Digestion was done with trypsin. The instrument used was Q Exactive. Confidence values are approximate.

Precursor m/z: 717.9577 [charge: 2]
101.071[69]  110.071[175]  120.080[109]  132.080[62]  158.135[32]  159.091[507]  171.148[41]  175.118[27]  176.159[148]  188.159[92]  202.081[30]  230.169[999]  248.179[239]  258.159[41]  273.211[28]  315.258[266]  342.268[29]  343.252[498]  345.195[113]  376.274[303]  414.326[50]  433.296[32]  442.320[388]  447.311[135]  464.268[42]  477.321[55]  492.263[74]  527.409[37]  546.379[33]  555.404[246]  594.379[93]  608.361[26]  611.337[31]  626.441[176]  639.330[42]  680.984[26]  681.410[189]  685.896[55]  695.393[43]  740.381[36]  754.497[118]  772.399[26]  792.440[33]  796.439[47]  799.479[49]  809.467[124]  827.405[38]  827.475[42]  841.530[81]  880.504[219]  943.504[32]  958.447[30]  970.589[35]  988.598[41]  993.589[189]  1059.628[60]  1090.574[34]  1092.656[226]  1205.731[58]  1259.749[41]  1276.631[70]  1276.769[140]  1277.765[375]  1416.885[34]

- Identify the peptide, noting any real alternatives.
  (tmt)-IVLAQSFAK(tmt)
Posterior probability: 99%

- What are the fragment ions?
  - 376.274: y1
- 447.311: y2
- 594.379: y3
- 681.410: y4
- 809.467: y5
- 880.504: y6
- 993.589: y7
- 1092.656: y8
- 343.252: b1
- 442.320: b2
- 555.404: b3
- 626.441: b4
- 754.497: b5
- 841.530: b6
- 988.598: b7
- 1059.628: b8
- 792.440: y5-NH3
- 970.589: b7-H2O
- 315.258: a1
- 414.326: a2
- 527.409: a3
- 101.071: imm(Q)
- 120.080: imm(F)
- 230.169: intact tag

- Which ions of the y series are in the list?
  y1, y2, y3, y4, y5, y6, y7 and y8.